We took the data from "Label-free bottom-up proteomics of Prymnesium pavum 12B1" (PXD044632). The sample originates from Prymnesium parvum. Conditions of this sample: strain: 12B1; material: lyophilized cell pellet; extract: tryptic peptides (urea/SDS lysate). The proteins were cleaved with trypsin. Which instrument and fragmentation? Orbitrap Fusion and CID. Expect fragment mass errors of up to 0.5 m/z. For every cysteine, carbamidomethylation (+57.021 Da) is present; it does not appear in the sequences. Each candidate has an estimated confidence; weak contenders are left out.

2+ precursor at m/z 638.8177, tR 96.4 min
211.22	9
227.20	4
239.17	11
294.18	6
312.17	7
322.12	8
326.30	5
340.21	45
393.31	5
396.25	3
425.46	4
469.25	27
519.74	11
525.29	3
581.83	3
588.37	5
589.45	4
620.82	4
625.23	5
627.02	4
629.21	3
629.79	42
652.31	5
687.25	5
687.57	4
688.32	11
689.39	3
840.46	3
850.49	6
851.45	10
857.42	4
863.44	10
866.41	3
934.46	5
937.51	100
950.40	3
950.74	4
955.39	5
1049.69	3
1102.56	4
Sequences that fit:
1. [Formyl]-PLTPGMSTAAFR (0.90)
PTMs: formylation on the N-terminus | Theoretical neutral mass: 1275.6282 Da | Backbone bonds with an ion: 7 of 11 | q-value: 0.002 | Protein: Uncharacterized protein (AB1Y20_017598, A0AB34JKP4) | Position in protein: 2-13 | Organism: Prymnesium parvum | Stretches of unproven order: P1-L2, G5-M6, S7-A9
Matched peaks: a2 (211.22), b2 (239.17), a3 (312.17), y2 or b3-H2O (322.12), b3 (340.21), y3 (393.31), y9++ (469.25), y10++ (519.74), b6 (625.23), p-H2O++ (629.79), y6 (652.31), y8 (840.46), b9-H2O (866.41), y9 (937.51), b10 (955.39), b11 (1102.56)